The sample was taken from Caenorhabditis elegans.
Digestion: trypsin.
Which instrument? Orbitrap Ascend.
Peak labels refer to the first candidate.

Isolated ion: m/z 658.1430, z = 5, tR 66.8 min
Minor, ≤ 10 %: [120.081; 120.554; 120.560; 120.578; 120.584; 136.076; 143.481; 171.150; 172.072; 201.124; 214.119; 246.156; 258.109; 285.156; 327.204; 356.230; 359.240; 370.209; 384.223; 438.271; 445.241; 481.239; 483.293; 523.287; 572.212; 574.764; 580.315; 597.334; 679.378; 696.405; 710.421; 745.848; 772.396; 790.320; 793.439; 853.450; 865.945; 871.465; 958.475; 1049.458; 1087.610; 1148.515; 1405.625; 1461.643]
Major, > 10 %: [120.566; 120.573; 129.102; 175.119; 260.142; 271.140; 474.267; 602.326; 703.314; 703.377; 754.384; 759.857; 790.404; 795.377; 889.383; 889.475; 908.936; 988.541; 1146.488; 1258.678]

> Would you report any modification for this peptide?
Modified: yes (carbamidomethylation on C5).

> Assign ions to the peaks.
y1+ +R: 175.119
y2+ +A: 246.156
y3+ +I: 359.240
y4+ +D: 474.267
y5+ +Q: 602.326
y6+ +T: 703.377
y7+ +S: 790.404
y8+ +V: 889.475
y8++: 445.241
y9+ +V: 988.541
y10+ +V: 1087.610
y12+ +GN: 1258.678
b2+ +MK: 260.142
b9+: 1049.458
b10+ +V: 1148.515
b10++: 574.764
b13+ +AAD: 1405.625
b13++: 703.314
b14++ +I: 759.857
b15++ +A: 795.377
b18++ +LGG: 908.936
b19++ +V: 958.475
y7-H2O+: 772.396
y8-H2O+: 871.465
internal GN: 172.072
internal NV: 214.119
internal EQ: 258.109
internal GNV: 271.140
internal LGN: 285.156
internal LGGV: 327.204
internal GNVV: 370.209
internal VLGN: 384.223
internal PGC(cam)EQ: 572.212
F immonium: 120.081

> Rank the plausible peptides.
MKPGC(cam)EQFAVAADIALGGVLGNVVVSTQDIAR
Posterior probability: 99%
Other possibilities: none

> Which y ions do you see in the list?
y1, y2, y3, y4, y5, y6, y7, y8, y9, y10 and y12.

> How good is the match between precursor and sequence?
The calculated m/z comes out at 658.1443, for an error of -1.9 ppm.